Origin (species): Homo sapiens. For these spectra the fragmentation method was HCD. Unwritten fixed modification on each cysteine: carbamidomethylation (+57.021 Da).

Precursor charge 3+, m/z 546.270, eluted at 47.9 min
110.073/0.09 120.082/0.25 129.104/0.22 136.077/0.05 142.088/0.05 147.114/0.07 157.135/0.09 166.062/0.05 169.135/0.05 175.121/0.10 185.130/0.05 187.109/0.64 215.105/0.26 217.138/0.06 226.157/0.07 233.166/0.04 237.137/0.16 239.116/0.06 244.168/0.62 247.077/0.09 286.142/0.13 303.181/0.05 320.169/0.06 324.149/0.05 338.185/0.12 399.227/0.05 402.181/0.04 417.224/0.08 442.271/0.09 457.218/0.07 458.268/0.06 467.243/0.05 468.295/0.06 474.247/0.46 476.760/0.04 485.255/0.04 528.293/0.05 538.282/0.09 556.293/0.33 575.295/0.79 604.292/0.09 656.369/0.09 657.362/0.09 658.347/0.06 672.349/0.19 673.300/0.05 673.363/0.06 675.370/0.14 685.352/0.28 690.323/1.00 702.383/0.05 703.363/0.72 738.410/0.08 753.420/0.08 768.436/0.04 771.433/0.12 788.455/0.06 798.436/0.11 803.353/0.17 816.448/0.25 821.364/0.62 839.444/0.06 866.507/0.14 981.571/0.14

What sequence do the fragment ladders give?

A neutral mass of 1635.788 Da follows from the precursor at m/z 546.270 with charge 3+.

Series: y; read from: C-terminus; start: water plus a proton (19.018):
y1 175.121: +156.103 = R
y2 303.181: +128.060 = Q
y3 417.224: +114.043 = N
y4 474.247: +57.023 = G
y5 575.295: +101.048 = T
y6 690.323: +115.028 = D
y7 821.364: +131.041 = M
Last y ion to MH+: 815.43 = a gap, left open

From a start of one proton (1.007), the b ions read from the N-terminal end:
b2 237.137: +236.130 = maybe H + V; order not shown
b3 338.185: +101.048 = T
b4 485.255: +147.070 = F
b5 556.293: +71.038 = A
b6 703.363: +147.070 = F
b7 816.448: +113.085 = L/I

Partial sequence: (236.130 Da)TFAFLMDTGNQR. Mass does not tell L from I, so L stands for either.

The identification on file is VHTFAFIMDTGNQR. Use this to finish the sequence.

The gap of 236.130 is VH, calculated 236.127.
Total: 1635.783 Da calculated, 1635.788 Da from the precursor.

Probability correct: 0.99
Fragment ions: y6 = 690.32, y5 = 575.30, b6 = 703.36, y7 = 821.36, y4 = 474.25, b5 = 556.29, b6-H2O = 685.35, b7 = 816.45, immonium F = 120.08, y7-H2O = 803.35, b2 = 237.14, a6 = 675.37, b3 = 338.19, b7-H2O = 798.44, y1 = 175.12, MD internal = 247.08, immonium H = 110.07, b5-H2O = 538.28, y3 = 417.22, y4-NH3 = 457.22, HT internal = 239.12, a7 = 788.46, y6-NH3 = 673.30, b4-H2O = 467.24, y2 = 303.18, y7-H2O²⁺ = 402.18, b4 = 485.26